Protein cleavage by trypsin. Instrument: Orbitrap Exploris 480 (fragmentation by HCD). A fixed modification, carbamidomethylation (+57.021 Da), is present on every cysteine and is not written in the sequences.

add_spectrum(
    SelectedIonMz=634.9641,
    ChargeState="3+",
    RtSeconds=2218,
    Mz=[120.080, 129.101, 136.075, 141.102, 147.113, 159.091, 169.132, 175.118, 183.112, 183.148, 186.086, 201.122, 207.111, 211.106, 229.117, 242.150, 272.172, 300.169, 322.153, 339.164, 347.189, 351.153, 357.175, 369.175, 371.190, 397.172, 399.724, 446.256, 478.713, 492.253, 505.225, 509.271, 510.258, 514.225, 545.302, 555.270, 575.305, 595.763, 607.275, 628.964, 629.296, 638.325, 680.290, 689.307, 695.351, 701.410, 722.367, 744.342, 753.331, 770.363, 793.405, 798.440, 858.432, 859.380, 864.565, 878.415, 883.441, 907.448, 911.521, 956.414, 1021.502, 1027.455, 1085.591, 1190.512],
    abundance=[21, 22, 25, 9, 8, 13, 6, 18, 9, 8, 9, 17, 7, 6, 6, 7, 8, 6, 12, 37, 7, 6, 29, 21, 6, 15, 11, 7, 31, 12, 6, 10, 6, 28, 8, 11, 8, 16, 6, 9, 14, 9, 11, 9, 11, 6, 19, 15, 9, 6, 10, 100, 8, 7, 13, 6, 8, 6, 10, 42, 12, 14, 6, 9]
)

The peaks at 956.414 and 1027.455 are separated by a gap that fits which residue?
Measured gap 71.041 versus residue mass 71.037: a match to alanine (A).

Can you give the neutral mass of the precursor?
Neutral mass: 1901.870 Da; formula: (m/z − 1.00728) × 3.

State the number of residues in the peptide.
Peptide length = 16 residues.

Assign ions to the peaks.
y1 175.118
y2 272.172
y4 492.253
y5 607.275
y6 744.342
y7 859.380
y8 956.414
y8++ 478.713
y9 1027.455
y9++ 514.225
y10 1190.512
y10++ 595.763
b2 186.086
y9-H2O++ 505.225
y11-NH3++ 680.290
b4-NH3 397.172
b5-H2O 509.271
b5-NH3 510.258
b6-H2O 695.351
b7-H2O 858.432
precursor-H2O+++ 628.964
precursor-NH3+++ 629.296
immonium Y 136.075
immonium W 159.091

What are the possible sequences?
QGDIIWYAPDHDYGPR
Confidence: confident